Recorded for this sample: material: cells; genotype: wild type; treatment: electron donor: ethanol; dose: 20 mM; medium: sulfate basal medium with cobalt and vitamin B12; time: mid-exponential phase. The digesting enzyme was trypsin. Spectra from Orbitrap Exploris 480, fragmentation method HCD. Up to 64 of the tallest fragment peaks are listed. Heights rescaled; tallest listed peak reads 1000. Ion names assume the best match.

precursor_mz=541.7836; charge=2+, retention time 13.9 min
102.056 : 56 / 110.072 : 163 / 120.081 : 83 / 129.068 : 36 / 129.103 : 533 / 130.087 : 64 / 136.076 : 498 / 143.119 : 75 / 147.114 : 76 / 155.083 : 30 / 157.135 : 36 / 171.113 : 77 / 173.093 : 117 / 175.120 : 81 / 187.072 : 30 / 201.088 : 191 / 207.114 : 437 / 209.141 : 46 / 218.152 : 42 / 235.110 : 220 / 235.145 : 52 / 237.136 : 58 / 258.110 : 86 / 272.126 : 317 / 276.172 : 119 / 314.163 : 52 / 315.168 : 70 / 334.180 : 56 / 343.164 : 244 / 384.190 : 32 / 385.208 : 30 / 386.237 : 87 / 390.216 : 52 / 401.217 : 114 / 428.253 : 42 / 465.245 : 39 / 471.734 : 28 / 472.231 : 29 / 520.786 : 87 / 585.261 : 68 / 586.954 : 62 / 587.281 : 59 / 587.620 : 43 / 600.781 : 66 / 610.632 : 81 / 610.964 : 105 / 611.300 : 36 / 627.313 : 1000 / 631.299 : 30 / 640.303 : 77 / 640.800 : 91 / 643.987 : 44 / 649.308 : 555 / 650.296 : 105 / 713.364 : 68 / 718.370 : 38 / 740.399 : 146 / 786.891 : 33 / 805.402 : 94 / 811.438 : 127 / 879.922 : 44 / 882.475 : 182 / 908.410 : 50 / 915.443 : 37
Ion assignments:
175.120  y1 +R
401.217  y3 +PE
627.313  y5 +PE
314.163  y5(2+)
740.399  y6 +I
811.438  y7 +A
882.475  y8 +A
201.088  b2 +AE
272.126  b3 +A
343.164  b4 +A
384.190  y3-NH3
173.093  a2
315.168  a4
385.208  internal EAAI
102.056  E immonium
Likeliest peptide: AEAAIPEPER - 99%
Modifications: none
Formula: C46H75N13O17
Calculated mass: 1081.5404 Da
Intensity explained: 36%
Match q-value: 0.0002
From protein: Chemotaxis protein CheV (C3Y92_00410, A0A4P6HHG0)
Position in protein: 175-184
Observed mass: 1081.553 Da
Another precursor seems to contribute: AYVAGEFKPGGGSHSGRDWGK, 4+, precursor 541.52. Ions: y1 147.114, b2 235.110, b3 334.180, y3 390.216, y6 718.370, y7 805.402